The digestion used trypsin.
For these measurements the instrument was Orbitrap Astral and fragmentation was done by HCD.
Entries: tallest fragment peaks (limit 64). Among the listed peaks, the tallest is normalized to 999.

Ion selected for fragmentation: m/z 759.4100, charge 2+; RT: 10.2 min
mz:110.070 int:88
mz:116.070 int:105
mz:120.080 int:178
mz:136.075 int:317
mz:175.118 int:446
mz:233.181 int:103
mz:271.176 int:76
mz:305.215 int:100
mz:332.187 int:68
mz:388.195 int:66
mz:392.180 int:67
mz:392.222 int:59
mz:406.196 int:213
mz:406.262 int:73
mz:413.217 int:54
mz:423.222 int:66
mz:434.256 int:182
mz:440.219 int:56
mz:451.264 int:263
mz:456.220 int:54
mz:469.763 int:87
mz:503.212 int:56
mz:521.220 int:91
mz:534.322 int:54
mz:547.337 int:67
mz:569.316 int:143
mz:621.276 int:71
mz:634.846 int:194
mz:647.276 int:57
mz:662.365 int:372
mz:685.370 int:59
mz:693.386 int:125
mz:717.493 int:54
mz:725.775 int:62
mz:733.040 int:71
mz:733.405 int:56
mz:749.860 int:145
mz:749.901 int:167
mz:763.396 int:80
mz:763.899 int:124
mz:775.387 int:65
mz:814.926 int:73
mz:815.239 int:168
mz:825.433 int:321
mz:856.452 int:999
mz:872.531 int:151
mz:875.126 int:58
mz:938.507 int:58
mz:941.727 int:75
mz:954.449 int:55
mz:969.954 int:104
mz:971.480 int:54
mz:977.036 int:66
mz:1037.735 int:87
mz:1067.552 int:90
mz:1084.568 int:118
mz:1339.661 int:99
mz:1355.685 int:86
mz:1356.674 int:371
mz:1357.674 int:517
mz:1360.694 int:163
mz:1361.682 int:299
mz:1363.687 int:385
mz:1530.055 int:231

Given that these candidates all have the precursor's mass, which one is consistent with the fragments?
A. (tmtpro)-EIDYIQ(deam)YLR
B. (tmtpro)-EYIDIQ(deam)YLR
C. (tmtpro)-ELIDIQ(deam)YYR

A. Match counts for b and y ions: 12 for A, 8 for B and 5 for C.

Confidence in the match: 99%
Peak assignments:
* 136.075 = immonium Y
* 175.118 = y1
* 271.176 = y2-NH3
* 305.215 = intact tag
* 392.180 = int(IDY)
* 406.196 = int(YIQ(deam))
* 406.262 = a1
* 434.256 = b1
* 451.264 = y3
* 521.220 = int(DYIQ(deam))
* 547.337 = b2
* 662.365 = b3
* 693.386 = y5
* 825.433 = b4
* 856.452 = y6
* 938.507 = b5
* 954.449 = y7-NH3
* 971.480 = y7
* 1067.552 = b6
* 1084.568 = y8